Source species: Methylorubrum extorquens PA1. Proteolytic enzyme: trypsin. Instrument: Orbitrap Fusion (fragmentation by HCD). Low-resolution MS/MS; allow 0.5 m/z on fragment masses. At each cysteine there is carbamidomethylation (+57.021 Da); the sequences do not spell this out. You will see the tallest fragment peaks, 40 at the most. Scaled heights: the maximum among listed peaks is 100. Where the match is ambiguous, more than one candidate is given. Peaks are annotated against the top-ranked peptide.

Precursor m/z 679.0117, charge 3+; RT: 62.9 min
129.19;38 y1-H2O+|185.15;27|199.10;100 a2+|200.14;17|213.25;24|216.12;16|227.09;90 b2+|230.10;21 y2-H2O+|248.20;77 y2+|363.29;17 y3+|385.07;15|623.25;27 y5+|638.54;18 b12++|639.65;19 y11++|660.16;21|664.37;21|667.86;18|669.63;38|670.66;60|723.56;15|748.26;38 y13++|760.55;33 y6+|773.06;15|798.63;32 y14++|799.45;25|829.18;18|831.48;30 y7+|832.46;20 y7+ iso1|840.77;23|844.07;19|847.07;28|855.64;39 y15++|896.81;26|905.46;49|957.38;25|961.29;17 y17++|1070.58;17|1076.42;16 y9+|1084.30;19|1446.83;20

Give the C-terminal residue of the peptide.
Lysine, written K.

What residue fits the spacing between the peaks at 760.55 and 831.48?
A gap of 70.93 fits alanine (A), residue mass 71.04.

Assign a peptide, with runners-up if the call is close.
1. ILVNTSETTNMAHFIDTK [confident]

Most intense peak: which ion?
m/z 199.10 is identified as a2+, representing the first 2 residues (IL), charge 1+, minus CO.

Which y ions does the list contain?
y2, y3, y5, y6, y7, y9, y11, y13, y14, y15 and y17.

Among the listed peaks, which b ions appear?
b2 and b12.